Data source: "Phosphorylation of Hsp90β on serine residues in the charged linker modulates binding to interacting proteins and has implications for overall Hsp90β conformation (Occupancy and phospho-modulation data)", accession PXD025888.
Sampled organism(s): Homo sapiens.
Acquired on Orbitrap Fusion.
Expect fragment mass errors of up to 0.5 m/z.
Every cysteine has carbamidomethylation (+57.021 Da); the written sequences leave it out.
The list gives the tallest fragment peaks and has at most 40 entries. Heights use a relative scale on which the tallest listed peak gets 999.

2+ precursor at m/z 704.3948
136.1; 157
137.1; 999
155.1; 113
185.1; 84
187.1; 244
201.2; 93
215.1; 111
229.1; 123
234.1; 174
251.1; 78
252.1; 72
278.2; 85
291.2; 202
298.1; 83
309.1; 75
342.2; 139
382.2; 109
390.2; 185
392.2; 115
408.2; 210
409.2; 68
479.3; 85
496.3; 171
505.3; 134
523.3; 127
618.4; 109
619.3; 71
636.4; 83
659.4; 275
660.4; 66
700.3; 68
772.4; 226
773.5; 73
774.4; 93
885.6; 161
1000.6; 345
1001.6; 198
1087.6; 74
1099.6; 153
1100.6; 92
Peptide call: GDK[Label:13C(6)15N(2)]VDILYNNIK[Label:13C(6)15N(2)], probability 0.99
Mass error: +0.7 ppm
Matched intensity: 73%
Protein match: FACT complex subunit SPT16 (SUPT16H, Q9Y5B9)
Protein's organism: Homo sapiens
Neutral mass: 1406.775 Da
Peak identities: y1-H2O+ = 137.1; y8+ = 1000.6; y5+ = 659.4; y6+ = 772.4; b4+ = 408.2; b3-H2O+ = 291.2; y8+ isotope = 1001.6; b4-H2O+ = 390.2; y4+ = 496.3; y7+ = 885.6; Y immonium = 136.1; y9+ = 1099.6; b5-H2O+ = 505.3; b5+ = 523.3; y1+ = 155.1; y10++ or b6-H2O+ = 618.4; y3+ = 382.2; y9+ isotope = 1100.6; y4-NH3+ = 479.3; b6+ = 636.4; y2-NH3+ = 251.1; b3+ = 309.1; y6+ isotope = 773.5; b4+ isotope = 409.2; y5+ isotope = 660.4